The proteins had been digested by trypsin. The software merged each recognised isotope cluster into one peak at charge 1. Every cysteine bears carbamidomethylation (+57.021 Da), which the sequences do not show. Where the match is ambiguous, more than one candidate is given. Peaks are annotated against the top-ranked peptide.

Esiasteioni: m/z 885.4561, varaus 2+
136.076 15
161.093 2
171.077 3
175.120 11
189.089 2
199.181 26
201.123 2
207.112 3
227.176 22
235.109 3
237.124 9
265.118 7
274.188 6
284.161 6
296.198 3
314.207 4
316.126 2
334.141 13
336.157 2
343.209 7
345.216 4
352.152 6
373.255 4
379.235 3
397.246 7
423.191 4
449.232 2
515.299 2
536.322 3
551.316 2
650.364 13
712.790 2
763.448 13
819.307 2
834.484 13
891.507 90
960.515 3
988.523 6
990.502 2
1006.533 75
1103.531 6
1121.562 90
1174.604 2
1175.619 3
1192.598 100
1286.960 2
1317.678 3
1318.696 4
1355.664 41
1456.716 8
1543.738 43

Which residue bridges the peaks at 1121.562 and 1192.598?
The step is 71.036; alanine (A) has residue mass 71.037 and matches it.

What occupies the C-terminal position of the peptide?
Arginine [R].

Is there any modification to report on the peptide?
Yes, it bears deamidation on N8.

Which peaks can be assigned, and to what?
175.120 y1
274.188 y2
373.255 y3
536.322 y4
650.364 y5
763.448 y6
834.484 y7
891.507 y8
1006.533 y9
1121.562 y10
1192.598 y11
1355.664 y12
1456.716 y13
1543.738 y14
227.176 b2
314.207 b3
296.198 b3-H2O
397.246 b4-H2O
1103.531 b11-NH3
199.181 a2
161.093 internal ST-CO
171.077 internal ST-H2O
189.089 internal ST
201.123 internal LS
207.112 internal YA-CO
235.109 internal YA
237.124 internal TY-CO
265.118 internal TY
334.141 internal STY-H2O
336.157 internal TYA
352.152 internal STY
423.191 internal STYA
136.076 Imm-Y

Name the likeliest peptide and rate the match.
ILSTYADN[Deamidated]GAINYVVR (0.99)

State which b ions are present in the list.
b2 and b3.